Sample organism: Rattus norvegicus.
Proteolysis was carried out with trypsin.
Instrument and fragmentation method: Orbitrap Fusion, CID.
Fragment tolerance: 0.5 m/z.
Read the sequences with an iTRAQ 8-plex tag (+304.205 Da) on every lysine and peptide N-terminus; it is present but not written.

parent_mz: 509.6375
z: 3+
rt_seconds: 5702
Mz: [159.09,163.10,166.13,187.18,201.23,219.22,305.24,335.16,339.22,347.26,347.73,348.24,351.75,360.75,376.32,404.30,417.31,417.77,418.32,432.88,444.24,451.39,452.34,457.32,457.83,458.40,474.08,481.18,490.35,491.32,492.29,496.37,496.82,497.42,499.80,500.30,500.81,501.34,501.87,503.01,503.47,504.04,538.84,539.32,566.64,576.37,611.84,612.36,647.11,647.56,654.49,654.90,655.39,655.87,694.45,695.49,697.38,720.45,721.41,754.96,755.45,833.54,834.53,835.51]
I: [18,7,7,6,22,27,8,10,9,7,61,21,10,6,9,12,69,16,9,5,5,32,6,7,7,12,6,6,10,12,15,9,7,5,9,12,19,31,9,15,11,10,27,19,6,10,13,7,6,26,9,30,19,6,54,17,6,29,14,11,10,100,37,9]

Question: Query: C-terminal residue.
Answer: Lysine, K.

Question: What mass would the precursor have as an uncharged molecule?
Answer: Result 1525.891 Da; calc: (m/z − 1.00728) × 3.

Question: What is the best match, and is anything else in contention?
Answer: {"ATVSGLWGK": "99%"}

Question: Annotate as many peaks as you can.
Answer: y1 (451.39) | y3 (694.45) | y3^2 (347.73) | y4^2 (404.30) | y5^2 (432.88) | b1 (376.32) | b5 (720.45) | b5^2 (360.75) | b6 (833.54) | b6^2 (417.31) | b8^2 (538.84) | y2-18 (490.35) | y2-17 (491.32) | b7-18^2 (501.34) | b3 or y8^2 (576.37) | imm W (159.09) | y1 M+1 (452.34) | y3 M+1 (695.49) | b5 M+1 (721.41) | b6 M+1 (834.53)

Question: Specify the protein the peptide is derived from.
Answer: Hemoglobin subunit beta-2 (P11517), residues 10 to 18.

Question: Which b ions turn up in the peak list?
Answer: b1, b5, b6 and b8.

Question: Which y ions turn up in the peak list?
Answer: y1, y3, y4 and y5.

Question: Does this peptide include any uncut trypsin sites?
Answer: The peptide contains none.